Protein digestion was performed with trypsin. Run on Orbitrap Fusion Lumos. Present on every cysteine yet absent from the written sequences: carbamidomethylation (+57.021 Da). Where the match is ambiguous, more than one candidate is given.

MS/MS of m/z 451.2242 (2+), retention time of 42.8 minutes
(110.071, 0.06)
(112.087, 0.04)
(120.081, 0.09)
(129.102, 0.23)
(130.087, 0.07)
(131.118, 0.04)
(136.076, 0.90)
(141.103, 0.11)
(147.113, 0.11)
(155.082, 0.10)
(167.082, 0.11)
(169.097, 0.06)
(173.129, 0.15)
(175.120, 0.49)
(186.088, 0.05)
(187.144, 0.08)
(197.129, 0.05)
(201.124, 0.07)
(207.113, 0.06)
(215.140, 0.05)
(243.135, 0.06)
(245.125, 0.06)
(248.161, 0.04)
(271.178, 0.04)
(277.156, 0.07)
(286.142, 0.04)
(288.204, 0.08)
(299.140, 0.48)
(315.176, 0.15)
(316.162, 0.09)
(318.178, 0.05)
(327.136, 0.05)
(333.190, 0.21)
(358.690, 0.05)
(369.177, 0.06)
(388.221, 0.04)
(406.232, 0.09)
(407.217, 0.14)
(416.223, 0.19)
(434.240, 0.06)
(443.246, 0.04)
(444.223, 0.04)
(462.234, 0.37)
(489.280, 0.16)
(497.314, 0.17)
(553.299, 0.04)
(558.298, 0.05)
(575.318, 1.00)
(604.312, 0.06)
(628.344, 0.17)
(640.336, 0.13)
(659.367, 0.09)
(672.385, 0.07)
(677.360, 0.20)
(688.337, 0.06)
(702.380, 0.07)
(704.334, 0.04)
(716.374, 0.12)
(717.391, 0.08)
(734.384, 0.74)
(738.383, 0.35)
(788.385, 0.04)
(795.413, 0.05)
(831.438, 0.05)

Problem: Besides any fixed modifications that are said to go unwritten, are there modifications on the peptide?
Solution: The answer is no.

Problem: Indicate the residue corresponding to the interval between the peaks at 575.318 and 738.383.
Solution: Spacing 163.065 -> tyrosine (Y), residue mass 163.063.

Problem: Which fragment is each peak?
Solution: 575.318 -> y5; 136.076 -> immonium Y; 175.120 -> y1; 299.140 -> a2; 462.234 -> y4; 738.383 -> y6; 333.190 -> y3; 315.176 -> y3-18; 316.162 -> y3-17; 277.156 -> int(YI); 245.125 -> y2-17; 243.135 -> int(IE); 327.136 -> b2; 215.140 -> int(IE-28); 112.087 -> immonium R-17; 444.223 -> y4-18

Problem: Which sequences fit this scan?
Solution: {"YYIEASR": "fairly high, 95%"}

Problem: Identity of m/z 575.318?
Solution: For m/z 575.318, the assignment is y5: the last 5 residues (IEASR), charge 1+.